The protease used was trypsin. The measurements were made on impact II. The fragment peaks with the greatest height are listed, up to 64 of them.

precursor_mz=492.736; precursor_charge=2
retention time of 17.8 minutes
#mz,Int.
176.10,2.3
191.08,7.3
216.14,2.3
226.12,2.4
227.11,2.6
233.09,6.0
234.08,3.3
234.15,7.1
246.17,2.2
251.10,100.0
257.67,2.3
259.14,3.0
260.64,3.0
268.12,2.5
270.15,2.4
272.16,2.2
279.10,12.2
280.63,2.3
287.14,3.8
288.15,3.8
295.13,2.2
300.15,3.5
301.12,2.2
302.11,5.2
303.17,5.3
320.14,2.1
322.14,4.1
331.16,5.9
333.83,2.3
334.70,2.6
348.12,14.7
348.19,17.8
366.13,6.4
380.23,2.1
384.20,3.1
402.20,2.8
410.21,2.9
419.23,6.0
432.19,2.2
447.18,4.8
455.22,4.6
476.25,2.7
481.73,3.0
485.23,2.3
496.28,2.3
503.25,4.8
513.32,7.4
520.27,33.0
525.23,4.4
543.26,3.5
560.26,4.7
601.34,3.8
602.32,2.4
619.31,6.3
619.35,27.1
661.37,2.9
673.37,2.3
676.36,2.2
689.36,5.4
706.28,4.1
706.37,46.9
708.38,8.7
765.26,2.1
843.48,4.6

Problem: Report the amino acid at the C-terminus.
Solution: It is lysine (K).

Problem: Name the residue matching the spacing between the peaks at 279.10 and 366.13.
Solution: The gap amounts to 87.03; the matching residue is serine (S) at residue mass 87.03.

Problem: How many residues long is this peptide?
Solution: Length: 9 residues.

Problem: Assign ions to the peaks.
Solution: [(216.14, "y2-H2O"), (234.15, "y2"), (251.10, "a2"), (260.64, "y5 2+"), (279.10, "b2"), (287.14, "int. TAN"), (331.16, "y3-NH3"), (348.12, "b3-H2O"), (348.19, "y3"), (366.13, "b3"), (402.20, "y4-NH3"), (419.23, "y4"), (503.25, "y5-NH3"), (520.27, "y5"), (601.34, "y6-H2O"), (602.32, "y6-NH3"), (619.35, "y6"), (689.36, "y7-NH3"), (706.37, "y7")]

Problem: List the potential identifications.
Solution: DYSVTANSK, 0.99

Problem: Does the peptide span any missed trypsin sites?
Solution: No, none.